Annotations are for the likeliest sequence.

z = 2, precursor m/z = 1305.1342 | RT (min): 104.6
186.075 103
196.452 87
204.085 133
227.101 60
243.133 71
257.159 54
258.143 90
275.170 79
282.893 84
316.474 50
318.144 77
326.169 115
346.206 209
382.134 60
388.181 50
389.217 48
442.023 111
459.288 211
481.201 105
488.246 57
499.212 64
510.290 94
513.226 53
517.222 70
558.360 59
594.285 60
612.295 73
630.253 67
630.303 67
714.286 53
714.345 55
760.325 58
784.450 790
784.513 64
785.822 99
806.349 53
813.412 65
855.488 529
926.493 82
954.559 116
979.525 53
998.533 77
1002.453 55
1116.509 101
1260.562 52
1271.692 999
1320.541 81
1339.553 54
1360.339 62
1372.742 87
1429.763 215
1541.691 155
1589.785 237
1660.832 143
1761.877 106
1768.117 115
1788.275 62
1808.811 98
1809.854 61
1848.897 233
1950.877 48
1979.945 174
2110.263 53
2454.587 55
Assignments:
275.170  y2
346.206  y3
459.288  y4
558.360  y5
784.450  y7
855.488  y8
954.559  y9
1271.692  y12
1372.742  y13
1429.763  y14
1589.785  y15
1660.832  y16
1761.877  y17
1848.897  y18
1979.945  y19
243.133  b2
630.303  b7
257.159  y2-H2O
258.143  y2-NH3
513.226  b6-H2O
612.295  b7-H2O
1002.453  b11-H2O
1320.541  b14-H2O
227.101  internal PE
318.144  internal SVM
326.169  internal PEV
488.246  internal PGYVA
510.290  internal PEVLA
Peptide: IEGSGSVMSTAC[+57.0215]GTPGYVAPEVLAQK [very strong, 99%]
Calculated monoisotopic mass: 2608.2513 Da; Precursor error: +1.0 ppm; Intensity explained: 66%; Cleavages seen: 16 of 25; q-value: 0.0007; From protein: Calcium/calmodulin dependent protein kinase I (CAMK1, A0A671W072); Residues: 220-245; Order not shown by the fragments: I1-E2, G3-V7, P15-Y17, P20-E21, Q25-K26

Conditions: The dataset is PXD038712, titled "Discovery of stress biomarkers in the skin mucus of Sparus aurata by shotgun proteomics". Organism of origin: Sparus aurata. Conditions of this sample: material: skin mucus; treatment: hypoxia. Digestion: trypsin. MS instrument: Q Exactive.